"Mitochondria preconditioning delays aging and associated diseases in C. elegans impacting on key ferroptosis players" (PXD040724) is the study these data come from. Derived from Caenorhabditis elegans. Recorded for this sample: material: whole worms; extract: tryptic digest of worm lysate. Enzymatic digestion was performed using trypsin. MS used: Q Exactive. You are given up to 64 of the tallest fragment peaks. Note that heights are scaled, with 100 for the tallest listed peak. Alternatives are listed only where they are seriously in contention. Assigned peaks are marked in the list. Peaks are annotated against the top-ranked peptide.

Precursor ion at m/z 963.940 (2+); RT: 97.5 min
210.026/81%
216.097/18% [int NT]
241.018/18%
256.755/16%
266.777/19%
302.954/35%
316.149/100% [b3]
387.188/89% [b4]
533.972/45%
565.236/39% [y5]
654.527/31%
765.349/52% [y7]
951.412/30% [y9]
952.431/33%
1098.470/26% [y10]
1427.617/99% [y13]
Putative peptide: TDVALNTNFDASLSNC[Carbamidomethyl]GK [0.90]
Formula: C79H127N23O31S
Theoretical neutral mass: 1925.8789 Da
Share of listed intensity explained: 62%
Bond coverage: 7 of 17
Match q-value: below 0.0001
Protein match: ZP domain-containing protein (CELE_F52E1.14, Q2PJ97)
Position in protein: 84-101
Precursor neutral mass: 1925.865 Da
Stretches of unproven order: T1-V3, N6-N8, D10-A11, S12-L13, S14-K18